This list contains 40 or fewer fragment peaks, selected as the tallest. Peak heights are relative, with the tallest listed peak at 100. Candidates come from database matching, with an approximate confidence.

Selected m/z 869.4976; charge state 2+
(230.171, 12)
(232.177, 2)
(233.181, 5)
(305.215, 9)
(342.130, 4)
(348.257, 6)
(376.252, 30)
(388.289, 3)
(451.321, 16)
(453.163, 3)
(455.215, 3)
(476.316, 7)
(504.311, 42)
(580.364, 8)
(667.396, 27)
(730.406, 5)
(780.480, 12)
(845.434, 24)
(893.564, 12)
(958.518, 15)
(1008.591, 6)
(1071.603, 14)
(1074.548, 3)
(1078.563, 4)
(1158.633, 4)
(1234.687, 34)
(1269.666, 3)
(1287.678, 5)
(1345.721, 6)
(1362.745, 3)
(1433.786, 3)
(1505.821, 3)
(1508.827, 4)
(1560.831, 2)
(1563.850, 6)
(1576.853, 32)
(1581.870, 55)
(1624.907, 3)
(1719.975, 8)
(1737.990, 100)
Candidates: {"(+304.21)-AQPEDIISEK(+304.21)": "almost certain, 99%"}
PTMs: a TMTpro tag on the N-terminus and a TMTpro tag on K10; Molecular formula: C64[13C]14H130N14[15N]4O25; Theoretical neutral mass: 1736.9806 Da; Intensity explained: 73%; Cleavages seen: 8 of 9; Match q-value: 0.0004; From protein: Sulfurtransferase (MPST, A0A9F2PL95); Location: 283-292; Organism: Python bivittatus; Neutral mass: 1736.981 Da
Ions assigned:
(230.171, 12) "none"
(232.177, 2) "none"
(233.181, 5) "none"
(305.215, 9) "cleaved tag"
(342.130, 4) "int. PED"
(348.257, 6) "a1"
(376.252, 30) "b1"
(388.289, 3) "none"
(451.321, 16) "y1"
(453.163, 3) "none"
(455.215, 3) "int. PEDI"
(476.316, 7) "a2"
(504.311, 42) "b2"
(580.364, 8) "y2"
(667.396, 27) "y3"
(730.406, 5) "b4"
(780.480, 12) "y4"
(845.434, 24) "b5"
(893.564, 12) "y5"
(958.518, 15) "b6"
(1008.591, 6) "y6"
(1071.603, 14) "b7"
(1074.548, 3) "none"
(1078.563, 4) "none"
(1158.633, 4) "b8"
(1234.687, 34) "y8"
(1269.666, 3) "b9-H2O"
(1287.678, 5) "b9"
(1345.721, 6) "y9-NH3"
(1362.745, 3) "y9"
(1433.786, 3) "none"
(1505.821, 3) "none"
(1508.827, 4) "none"
(1560.831, 2) "none"
(1563.850, 6) "none"
(1576.853, 32) "none"
(1581.870, 55) "none"
(1624.907, 3) "none"
(1719.975, 8) "none"
(1737.990, 100) "precursor"

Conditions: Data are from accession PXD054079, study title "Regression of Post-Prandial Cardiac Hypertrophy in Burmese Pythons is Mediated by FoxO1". Organism: Python bivittatus. Sample conditions: material: heart ventricle tissue; mixed: pooled feeding timepoints (TMT multiplex). The sample was digested using trypsin. Instrument: Q Exactive HF-X. Charge deconvolution was applied to those fragments whose charge was readable.